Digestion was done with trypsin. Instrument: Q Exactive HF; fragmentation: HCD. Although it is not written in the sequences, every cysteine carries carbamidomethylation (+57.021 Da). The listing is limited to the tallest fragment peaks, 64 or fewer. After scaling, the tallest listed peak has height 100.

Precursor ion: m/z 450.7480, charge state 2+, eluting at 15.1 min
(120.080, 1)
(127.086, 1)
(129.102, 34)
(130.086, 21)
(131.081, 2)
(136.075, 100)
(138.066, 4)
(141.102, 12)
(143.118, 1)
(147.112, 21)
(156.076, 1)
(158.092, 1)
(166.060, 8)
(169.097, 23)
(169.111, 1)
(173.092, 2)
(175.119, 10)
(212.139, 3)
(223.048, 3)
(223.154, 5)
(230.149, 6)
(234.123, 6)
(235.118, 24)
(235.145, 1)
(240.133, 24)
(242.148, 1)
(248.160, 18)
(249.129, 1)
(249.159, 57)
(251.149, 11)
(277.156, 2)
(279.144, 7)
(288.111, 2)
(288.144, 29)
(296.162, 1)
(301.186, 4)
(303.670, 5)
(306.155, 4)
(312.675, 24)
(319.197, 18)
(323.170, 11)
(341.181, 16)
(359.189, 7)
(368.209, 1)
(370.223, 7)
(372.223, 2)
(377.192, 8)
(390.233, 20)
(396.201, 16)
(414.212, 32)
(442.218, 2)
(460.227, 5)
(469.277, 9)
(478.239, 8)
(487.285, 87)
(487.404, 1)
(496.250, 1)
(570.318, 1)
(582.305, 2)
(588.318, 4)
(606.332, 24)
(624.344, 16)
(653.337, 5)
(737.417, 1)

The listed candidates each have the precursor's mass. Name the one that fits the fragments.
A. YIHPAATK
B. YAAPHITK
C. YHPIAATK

A, YIHPAATK.

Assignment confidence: 0.99
Matched peaks:
y1+ 147.112
y2+ 248.160
y3+ 319.197
y4+ 390.233
y5+ 487.285
y6+ 624.344
y6++ 312.675
b2+ 277.156
b3+ 414.212
b5+ 582.305
b6+ 653.337
y1-H2O+ 129.102
y1-NH3+ 130.086
y2-H2O+ 230.149
y3-H2O+ 301.186
y4-H2O+ 372.223
y5-H2O+ 469.277
y6-H2O+ 606.332
y6-H2O++ 303.670
b3-H2O+ 396.201
a2+ 249.159
int PA-CO 141.102
int PA 169.097
int AT 173.092
int IH-CO 223.154
int HP 235.118
int PAA 240.133
int IH 251.149
int HPA 306.155
int PAAT 341.181
int HPAA 377.192
imm. Y 136.075